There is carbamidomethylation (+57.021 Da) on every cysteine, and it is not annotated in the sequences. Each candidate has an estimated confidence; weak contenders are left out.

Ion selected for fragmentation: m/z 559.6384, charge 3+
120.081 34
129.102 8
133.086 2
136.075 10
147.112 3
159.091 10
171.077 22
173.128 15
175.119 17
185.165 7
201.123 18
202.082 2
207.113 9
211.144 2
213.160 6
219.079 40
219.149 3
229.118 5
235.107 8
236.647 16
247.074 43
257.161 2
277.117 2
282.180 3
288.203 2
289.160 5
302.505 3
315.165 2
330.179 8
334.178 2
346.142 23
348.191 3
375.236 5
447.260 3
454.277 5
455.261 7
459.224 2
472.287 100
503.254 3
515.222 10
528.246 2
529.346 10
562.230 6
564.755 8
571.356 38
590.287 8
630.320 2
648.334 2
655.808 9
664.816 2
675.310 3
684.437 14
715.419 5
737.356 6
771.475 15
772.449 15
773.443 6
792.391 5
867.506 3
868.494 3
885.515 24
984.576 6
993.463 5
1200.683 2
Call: DMVLSFVNSLVPTVR (confidence 0.99)
Chemical formula: C75H125N19O22S
Calculated monoisotopic mass: 1675.8967 Da
Precursor error: -2.0 ppm
Bond coverage: 11 of 14
Taxon: Nasonia vitripennis
Observed mass: 1675.893 Da
Fragment ions: 120.08 = imm. F, 173.13 = int LS-CO, 175.12 = y1+, 185.17 = int VL-CO, 201.12 = int LS, 202.08 = int NS, 207.11 = int SF-CO, 213.16 = int VL, 219.08 = a2+, 235.11 = int SF, 236.65 = y4++, 247.07 = b2+, 257.16 = y2-NH3+, 315.17 = int NSL, 330.18 = int LSF-H2O, 334.18 = int SFV, 346.14 = b3+, 348.19 = int LSF, 375.24 = y3+, 447.26 = int VLSF, 454.28 = y4-H2O+, 455.26 = y4-NH3+, 459.22 = b4+, 472.29 = y4+, 528.25 = b5-H2O+, 571.36 = y5+, 675.31 = b6-H2O+, 684.44 = y6+, 771.48 = y7+, 792.39 = b7+, 867.51 = y8-H2O+, 868.49 = y8-NH3+, 885.52 = y8+, 984.58 = y9+, 993.46 = b9+, 1200.68 = y11-H2O+

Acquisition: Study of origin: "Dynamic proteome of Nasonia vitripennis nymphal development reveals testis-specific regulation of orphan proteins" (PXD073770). Sample from Nasonia vitripennis. Protease for the digest: trypsin. The peptides were measured on Q Exactive HF.